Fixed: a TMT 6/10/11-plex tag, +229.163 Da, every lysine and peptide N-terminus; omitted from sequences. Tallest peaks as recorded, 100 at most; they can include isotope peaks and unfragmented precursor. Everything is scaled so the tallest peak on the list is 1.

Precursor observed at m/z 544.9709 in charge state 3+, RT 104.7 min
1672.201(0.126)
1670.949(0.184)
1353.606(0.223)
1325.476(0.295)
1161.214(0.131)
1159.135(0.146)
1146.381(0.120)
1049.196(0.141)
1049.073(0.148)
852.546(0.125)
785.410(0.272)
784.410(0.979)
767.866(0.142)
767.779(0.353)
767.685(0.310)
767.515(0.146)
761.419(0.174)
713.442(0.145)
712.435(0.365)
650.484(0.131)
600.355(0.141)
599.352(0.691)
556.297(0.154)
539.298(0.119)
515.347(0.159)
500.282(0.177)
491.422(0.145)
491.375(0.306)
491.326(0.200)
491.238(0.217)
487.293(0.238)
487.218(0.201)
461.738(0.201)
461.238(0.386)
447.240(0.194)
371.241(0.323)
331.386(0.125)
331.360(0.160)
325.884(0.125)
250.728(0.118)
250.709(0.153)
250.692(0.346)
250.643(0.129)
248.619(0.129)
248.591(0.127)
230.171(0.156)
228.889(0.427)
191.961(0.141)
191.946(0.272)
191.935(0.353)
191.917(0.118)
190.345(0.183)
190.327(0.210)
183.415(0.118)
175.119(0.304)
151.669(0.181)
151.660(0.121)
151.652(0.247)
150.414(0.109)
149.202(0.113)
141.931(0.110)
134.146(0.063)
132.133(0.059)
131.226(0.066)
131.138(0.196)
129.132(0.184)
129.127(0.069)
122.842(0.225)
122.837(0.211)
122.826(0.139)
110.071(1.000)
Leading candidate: YYLDHLVEPVR
Posterior probability: 99%
Formula: C74[13C]4H118N17[15N]O20
Bonds covered: 7 of 10
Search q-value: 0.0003
Organism: Lacticaseibacillus rhamnosus
Precursor neutral mass: 1631.891 Da
Stretches of unproven order: Y1-Y2, L3-D4, P9-V10
Assignments:
- y1 +R, 175.119
- y3 +PV, 371.241
- y4 +E, 500.282
- y4 2+, 250.643
- y5 +V, 599.352
- y6 +L, 712.435
- b2 +YY, 556.297
- b4 +LD, 784.410
- b5 2+ +H, 461.238
- immonium H, 110.071
- whole tag, 230.171
- reporter ion, 129.127
- reporter ion, 129.132
- reporter ion, 131.138
- b5 2+ isotope, 461.738
- y5 isotope, 600.355
- y6 isotope, 713.442
- b4 isotope, 785.410

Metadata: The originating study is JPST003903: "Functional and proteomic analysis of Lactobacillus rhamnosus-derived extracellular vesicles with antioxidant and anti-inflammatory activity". The origin of the sample is Lacticaseibacillus rhamnosus. Sample conditions: strain: BS-Pro-8 (KCTC 15876BP); material: bacterial vesicles (extracellular vesicles and cell-derived vesicles, pooled); method: TMT 6-plex, nano-LC C18, Orbitrap Exploris 480; tmt channels: extracellular vesicles and cell-derived vesicles. Enzyme: trypsin. Fragmentation mode: HCD.